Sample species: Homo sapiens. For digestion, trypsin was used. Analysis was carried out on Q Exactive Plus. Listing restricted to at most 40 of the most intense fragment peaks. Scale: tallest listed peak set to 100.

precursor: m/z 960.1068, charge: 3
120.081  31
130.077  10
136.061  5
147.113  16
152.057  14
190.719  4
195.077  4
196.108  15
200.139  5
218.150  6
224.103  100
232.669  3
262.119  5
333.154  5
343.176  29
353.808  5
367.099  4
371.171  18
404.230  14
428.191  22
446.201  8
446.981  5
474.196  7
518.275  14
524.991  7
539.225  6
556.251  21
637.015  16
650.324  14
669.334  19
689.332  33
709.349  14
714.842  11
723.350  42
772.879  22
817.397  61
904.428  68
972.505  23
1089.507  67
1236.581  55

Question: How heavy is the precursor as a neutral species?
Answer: (m/z − 1.00728) × 3 = 2877.299 Da.

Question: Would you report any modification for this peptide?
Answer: Yes. Modification(s): phosphorylation on S1.

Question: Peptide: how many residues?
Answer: 26 residues.

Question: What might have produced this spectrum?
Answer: S[+79.9663]GPFGQIFRPDNFVFGQSGAGNNWAK, probability 99%

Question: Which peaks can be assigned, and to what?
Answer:
y(1) +K: 147.113
y(2) +A: 218.150
y(3) +W: 404.230
y(4) +N: 518.275
y(6) +GN: 689.332
y(8) +GA: 817.397
y(9) +S: 904.428
y(11) +GQ: 1089.507
y(12) +F: 1236.581
y(2)-18: 200.139
b(3)-98: 224.103
b(4)-98: 371.171
b(5)-98: 428.191
b(6)-98: 556.251
b(7)-98: 669.334
b(9)-98: 972.505
b(13)-98^2+: 723.350
b(14)-98^2+: 772.879
internal NF: 262.119
internal FGQ: 333.154
internal PDNF: 474.196
imm(F): 120.081

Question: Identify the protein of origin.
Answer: Tubulin beta-4A chain (TUBB4A, P04350), residues 78 to 103 (other genes whose proteins hold it: 4).

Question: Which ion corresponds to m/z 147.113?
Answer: The peak at m/z 147.113 belongs to y(1), i.e. the last residue (K), charge 1+.

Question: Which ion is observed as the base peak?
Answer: Identity of m/z 224.103: b(3)-98 - the first 3 residues (SGP), charge 1+ after loss of phosphoric acid.